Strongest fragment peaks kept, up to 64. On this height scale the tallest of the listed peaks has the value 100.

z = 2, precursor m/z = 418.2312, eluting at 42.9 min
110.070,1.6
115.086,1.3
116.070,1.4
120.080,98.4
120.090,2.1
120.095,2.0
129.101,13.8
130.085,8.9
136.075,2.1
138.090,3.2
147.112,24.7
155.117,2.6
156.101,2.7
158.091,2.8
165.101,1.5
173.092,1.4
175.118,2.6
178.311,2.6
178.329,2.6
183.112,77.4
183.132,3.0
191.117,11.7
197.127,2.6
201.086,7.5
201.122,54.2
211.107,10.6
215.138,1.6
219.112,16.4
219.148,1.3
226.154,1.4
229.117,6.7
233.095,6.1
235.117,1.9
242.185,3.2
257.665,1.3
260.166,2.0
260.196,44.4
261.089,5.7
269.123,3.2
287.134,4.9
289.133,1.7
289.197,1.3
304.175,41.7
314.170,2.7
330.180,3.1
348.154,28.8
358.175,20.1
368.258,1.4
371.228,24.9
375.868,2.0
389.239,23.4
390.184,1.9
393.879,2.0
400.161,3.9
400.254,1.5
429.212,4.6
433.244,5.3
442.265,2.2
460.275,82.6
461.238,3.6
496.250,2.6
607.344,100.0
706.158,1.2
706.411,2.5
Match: EVFAEIK
Probability correct: 99%
Competing matches: none found
Formula: C39H62N8O12 | Calculated mass: 834.4487 Da | Precursor error: -1.0 ppm | Matched intensity: 79% | Cleavages seen: 6 of 6 | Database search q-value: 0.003 | Observed mass: 834.448 Da | Order not shown by the fragments: none
Identified fragments: {"Imm-F": 120.080, "y1-18": 129.101, "y1-17": 130.085, "y1": 147.112, "int(AE-28)": 173.092, "int(FA-28)": 191.117, "int(AE)": 201.086, "a2": 201.122, "b2-18": 211.107, "int(FA)": 219.112, "b2": 229.117, "y2-18": 242.185, "y2": 260.196, "y5(2+)": 304.175, "int(AEI)": 314.170, "int(FAE)": 348.154, "b3-18": 358.175, "y3-18": 371.228, "y3": 389.239, "b4-18": 429.212, "y4-18": 442.265, "y4": 460.275, "int(FAEI)": 461.238, "y5": 607.344, "y6": 706.411}

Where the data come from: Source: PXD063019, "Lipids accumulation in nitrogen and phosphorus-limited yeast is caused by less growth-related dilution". Species listed for the study: Yarrowia lipolytica and Rhodotorula toruloides. Sample conditions: strain: IFO0880; material: cells; method: label-free data-dependent acquisition, Orbitrap Fusion Lumos. The enzyme used for digestion was trypsin. Ion dissociation was performed by HCD.